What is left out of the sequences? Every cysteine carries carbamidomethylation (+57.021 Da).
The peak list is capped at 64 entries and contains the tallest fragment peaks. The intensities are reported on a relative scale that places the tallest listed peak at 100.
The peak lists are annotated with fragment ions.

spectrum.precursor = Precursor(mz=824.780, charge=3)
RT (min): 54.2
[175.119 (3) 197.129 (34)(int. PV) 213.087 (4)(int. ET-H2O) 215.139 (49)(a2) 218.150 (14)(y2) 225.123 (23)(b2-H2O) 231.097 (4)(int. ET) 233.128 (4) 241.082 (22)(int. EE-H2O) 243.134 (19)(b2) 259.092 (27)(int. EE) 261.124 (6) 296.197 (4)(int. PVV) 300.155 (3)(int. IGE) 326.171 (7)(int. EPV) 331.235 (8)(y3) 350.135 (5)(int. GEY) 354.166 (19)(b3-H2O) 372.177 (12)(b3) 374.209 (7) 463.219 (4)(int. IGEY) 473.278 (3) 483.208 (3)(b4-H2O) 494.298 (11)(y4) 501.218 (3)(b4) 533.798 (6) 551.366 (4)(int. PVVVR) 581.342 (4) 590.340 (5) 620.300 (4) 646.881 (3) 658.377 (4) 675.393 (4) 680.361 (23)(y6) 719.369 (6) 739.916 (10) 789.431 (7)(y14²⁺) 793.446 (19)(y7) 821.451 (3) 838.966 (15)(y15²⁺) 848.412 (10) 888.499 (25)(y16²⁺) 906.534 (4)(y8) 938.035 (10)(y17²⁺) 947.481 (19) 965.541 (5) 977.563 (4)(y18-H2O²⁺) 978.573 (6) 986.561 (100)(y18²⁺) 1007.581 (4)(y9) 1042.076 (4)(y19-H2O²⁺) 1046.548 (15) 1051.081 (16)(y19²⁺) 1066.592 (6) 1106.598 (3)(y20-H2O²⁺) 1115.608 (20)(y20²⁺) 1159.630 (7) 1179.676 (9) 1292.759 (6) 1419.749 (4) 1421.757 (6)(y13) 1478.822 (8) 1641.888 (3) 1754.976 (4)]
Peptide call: ELEEPVVVRPTSETIIGEYLAK
Posterior probability: 0.99
Modified residues: none | Calculated mass: 2471.3159 Da | Matched intensity: 76% | Backbone bonds with an ion: 15 of 21 | Protein's organism: Frankia alni | Precursor neutral mass: 2471.318 Da

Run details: Sample species: Frankia alni ACN14a. Conditions of this sample: strain: ACN14a. enzyme=trypsin. Acquisition instrument: Q Exactive.